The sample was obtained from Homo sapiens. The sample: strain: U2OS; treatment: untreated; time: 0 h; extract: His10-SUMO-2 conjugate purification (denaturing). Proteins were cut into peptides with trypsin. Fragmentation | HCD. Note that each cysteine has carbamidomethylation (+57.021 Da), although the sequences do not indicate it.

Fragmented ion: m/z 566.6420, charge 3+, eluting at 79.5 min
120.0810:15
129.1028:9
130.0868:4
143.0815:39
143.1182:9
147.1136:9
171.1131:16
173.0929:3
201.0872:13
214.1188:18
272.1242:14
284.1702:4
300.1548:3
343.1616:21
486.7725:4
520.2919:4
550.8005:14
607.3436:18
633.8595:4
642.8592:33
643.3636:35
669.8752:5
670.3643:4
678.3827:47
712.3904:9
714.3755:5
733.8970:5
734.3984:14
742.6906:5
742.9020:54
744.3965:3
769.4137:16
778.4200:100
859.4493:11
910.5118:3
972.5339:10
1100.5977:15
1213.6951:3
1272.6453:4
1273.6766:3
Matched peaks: y1+ +K (147.11); y2+ +H (284.17); y6+ (712.39); y7+ +F (859.45); y8+ +I (972.53); y8++ (486.77); y9+ +Q (1100.60); y9++ (550.80); y10+ +I (1213.70); y10++ (607.34); y11++ +A (642.86); y12++ +A (678.38); y13++ +E (742.90); y14++ +A (778.42); b1+ +[Carbamyl]-V (143.08); b2+ +A (214.12); b3+ +E (343.16); y1-H2O+ (129.10); y1-NH3+ (130.09); y11-H2O++ (633.86); y12-NH3++ (669.88); y13-H2O++ (733.90); y13-NH3++ (734.40); y14-H2O++ (769.41); b12-H2O++ (670.36); internal-AE-CO (173.09); internal-AE (201.09); internal-AEA (272.12); immonium F (120.08); y11++ isotope (643.36)
Proposed peptides:
#1 [Carbamyl]-VAEAAIQIFRNTGHK 99%
Modifications: carbamylation on the N-terminus | Theoretical neutral mass: 1696.9009 Da | Error: +1.9 ppm | Matched intensity: 91% | Cleavages seen: 11 of 14 | Source protein: Sister chromatid cohesion protein PDS5 homolog A (PDS5A, Q29RF7)